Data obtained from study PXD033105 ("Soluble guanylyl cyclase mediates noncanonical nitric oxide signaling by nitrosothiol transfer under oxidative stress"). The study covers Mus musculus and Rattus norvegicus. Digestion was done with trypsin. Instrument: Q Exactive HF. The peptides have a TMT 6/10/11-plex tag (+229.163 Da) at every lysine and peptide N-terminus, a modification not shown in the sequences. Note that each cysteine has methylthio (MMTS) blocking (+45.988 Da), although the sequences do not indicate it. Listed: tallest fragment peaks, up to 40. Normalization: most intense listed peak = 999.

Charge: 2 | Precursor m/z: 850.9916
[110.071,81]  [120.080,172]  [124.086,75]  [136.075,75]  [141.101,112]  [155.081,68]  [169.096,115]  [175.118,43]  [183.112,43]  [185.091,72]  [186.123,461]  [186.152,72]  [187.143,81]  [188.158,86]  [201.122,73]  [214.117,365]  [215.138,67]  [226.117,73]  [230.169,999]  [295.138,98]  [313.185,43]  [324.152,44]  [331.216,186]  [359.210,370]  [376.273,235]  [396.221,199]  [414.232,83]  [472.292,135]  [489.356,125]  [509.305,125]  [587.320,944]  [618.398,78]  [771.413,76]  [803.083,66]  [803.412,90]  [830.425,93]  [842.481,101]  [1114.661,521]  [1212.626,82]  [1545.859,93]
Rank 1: ELDPSQALEIK
ID confidence: very strong, 99%
Calculated monoisotopic mass: 1699.9762 Da | Precursor mass error: -4.4 ppm | Bonds covered: 7 of 10 | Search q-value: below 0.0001
Peak labels: 376.273 = y1 +K, 489.356 = y2 +I, 618.398 = y3 +E, 509.305 = y7 2+, 1114.661 = y8 +P, 359.210 = b1 +E, 472.292 = b2 +L, 587.320 = b3 +D, 1212.626 = b9, 331.216 = a1, 842.481 = prec-NH3 2+, 185.091 = internal PS, 313.185 = internal QAL, 230.169 = whole tag